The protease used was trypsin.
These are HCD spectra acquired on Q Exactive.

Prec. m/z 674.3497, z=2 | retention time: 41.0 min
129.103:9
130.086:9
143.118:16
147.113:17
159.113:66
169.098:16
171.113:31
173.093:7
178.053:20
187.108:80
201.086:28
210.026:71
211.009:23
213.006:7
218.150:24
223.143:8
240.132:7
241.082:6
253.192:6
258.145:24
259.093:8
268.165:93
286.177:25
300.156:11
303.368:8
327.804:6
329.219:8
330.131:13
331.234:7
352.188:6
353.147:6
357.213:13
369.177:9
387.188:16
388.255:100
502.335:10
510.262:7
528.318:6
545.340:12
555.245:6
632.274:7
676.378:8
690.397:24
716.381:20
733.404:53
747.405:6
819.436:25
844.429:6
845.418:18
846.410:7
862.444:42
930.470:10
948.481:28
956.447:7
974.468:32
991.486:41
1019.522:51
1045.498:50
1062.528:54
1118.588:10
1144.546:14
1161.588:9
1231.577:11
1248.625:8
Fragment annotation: {"129.103": "y1-H2O", "130.086": "y1-NH3", "143.118": "internal VA-CO", "147.113": "y1", "159.113": "a2", "169.098": "b2-H2O", "171.113": "internal VA", "173.093": "internal AE-CO", "187.108": "b2", "201.086": "internal AE", "218.150": "y2", "240.132": "internal SVA-H2O", "241.082": "internal EE-H2O", "258.145": "internal SVA", "259.093": "internal EE", "268.165": "b3-H2O", "286.177": "b3", "300.156": "internal VAE", "329.219": "a4", "330.131": "internal AEE", "331.234": "y3", "357.213": "b4", "387.188": "internal SVAE", "388.255": "y4", "528.318": "y5-NH3", "545.340": "y5", "676.378": "y6", "716.381": "y7-NH3", "733.404": "y7", "844.429": "y8-H2O", "845.418": "y8-NH3", "862.444": "y8", "974.468": "y9-NH3", "991.486": "y9", "1045.498": "y10-NH3", "1062.528": "y10", "1161.588": "y11", "1248.625": "y12"}
Best hit: VSVAEEGMR(cit)GLAK
Posterior probability: 90%
Calculated monoisotopic mass: 1346.6864 Da; Bond coverage: 12 of 12; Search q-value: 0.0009; Measured neutral mass: 1346.685 Da; Stretches of unproven order: none